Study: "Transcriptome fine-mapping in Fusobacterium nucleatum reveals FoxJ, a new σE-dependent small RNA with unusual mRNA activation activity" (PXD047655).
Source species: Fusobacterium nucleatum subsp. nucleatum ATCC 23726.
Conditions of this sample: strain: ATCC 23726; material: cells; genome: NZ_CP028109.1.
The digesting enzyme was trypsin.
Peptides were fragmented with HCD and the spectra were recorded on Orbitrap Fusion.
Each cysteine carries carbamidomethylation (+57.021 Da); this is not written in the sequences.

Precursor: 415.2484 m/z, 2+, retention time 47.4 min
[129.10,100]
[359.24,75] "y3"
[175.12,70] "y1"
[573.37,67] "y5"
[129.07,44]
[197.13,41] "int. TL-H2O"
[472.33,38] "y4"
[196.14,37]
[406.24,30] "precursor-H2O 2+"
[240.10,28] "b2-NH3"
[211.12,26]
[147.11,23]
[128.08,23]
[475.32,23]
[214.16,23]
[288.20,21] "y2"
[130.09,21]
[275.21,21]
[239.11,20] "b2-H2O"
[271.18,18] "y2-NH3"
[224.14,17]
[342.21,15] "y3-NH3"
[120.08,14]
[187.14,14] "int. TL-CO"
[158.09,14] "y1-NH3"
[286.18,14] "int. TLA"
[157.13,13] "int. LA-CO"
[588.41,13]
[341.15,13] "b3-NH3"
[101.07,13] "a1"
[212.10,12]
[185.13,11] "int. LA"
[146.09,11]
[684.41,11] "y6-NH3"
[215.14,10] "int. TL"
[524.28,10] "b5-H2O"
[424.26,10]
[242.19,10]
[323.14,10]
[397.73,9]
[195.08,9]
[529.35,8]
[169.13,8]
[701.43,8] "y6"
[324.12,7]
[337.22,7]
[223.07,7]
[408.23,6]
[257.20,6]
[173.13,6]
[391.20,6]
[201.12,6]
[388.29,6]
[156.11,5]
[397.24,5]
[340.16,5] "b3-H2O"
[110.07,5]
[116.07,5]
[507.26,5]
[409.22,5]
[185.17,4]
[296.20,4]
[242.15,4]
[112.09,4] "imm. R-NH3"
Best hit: QQTLAIR (99%)
Modifications: none
Calculated monoisotopic mass: 828.4818 Da
Intensity explained: 50%
Cleavages seen: 6 of 6
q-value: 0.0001
Protein: Small ribosomal subunit protein uS7 (rpsG, Q8RIM0)
Organism: Fusobacterium nucleatum
Neutral mass: 828.482 Da